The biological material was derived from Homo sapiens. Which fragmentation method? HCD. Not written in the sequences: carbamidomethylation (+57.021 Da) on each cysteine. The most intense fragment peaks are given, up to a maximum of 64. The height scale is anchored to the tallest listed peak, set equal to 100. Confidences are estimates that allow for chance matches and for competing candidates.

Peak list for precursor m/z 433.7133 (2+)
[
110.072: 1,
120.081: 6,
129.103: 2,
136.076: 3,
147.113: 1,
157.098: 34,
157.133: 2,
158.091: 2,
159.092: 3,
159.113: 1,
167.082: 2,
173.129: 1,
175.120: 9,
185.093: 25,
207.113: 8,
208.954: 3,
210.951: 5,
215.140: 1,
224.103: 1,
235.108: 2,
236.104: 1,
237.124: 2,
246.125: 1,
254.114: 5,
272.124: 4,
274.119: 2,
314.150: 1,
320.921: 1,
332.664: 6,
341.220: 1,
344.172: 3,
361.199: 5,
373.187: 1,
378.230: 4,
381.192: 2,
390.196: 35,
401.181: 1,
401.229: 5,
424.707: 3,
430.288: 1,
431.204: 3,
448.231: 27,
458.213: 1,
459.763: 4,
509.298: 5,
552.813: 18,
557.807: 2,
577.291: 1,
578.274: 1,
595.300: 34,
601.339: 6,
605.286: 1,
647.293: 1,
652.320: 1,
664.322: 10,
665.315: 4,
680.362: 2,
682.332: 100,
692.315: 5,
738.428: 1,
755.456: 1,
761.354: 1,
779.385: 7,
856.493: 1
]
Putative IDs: {"SPSFSWR": "confident, 99%"}
Theoretical neutral mass: 865.4083 Da
Error: +4.4 ppm
Matched intensity: 78%
Ion assignments: immonium F = 120.081, a2 = 157.098, y1-NH3 = 158.091, immonium W = 159.092, b2-H2O = 167.082, y1 = 175.120, b2 = 185.093, SF-CO internal = 207.113, SF internal = 235.108, SW-CO internal = 246.125, b3-H2O = 254.114, b3 = 272.124, SW internal = 274.119, y5-H2O^2+ = 332.664, y2-NH3 = 344.172, y2 = 361.199, y6-H2O^2+ = 381.192, y6^2+ = 390.196, b4-H2O = 401.181, precursor-H2O^2+ = 424.707, y3-NH3 = 431.204, y3 = 448.231, y4-H2O = 577.291, y4-NH3 = 578.274, y4 = 595.300, y5-H2O = 664.322, y5 = 682.332, y6 = 779.385